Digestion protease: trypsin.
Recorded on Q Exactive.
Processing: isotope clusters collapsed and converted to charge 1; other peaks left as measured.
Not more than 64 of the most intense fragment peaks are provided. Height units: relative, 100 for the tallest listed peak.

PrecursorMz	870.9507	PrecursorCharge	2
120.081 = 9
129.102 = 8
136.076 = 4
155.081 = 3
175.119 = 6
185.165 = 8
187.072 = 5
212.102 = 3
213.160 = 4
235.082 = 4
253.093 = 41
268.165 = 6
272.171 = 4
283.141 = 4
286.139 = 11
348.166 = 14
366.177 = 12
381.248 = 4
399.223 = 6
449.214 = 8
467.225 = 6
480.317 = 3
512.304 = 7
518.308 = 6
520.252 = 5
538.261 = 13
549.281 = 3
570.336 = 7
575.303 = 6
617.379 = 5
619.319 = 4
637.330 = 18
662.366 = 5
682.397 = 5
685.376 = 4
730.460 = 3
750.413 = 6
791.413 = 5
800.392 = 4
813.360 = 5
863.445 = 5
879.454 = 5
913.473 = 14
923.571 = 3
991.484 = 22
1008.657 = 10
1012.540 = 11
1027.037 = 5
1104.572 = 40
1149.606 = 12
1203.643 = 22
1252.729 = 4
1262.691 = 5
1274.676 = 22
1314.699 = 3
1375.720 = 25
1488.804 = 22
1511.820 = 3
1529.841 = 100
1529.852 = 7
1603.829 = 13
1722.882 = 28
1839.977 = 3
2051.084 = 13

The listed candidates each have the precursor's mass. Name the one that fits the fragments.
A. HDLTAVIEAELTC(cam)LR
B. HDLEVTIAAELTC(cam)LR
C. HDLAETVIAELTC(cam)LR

Final answer: A, HDLTAVIEAELTC(cam)LR.

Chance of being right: 0.99
What each peak is:
ion	m/z
y1	175.12
int. VI-CO	185.17
int. VI	213.16
b2-H2O	235.08
b2	253.09
b3-H2O	348.17
b3	366.18
b4-H2O	449.21
b4	467.23
b5-H2O	520.25
b5	538.26
y4	549.28
b6-H2O	619.32
b6	637.33
y5	662.37
b7	750.41
y6	791.41
b8	879.45
y8	991.48
y9	1104.57
y10	1203.64
y11	1274.68
y12	1375.72
y13	1488.80
y14	1603.83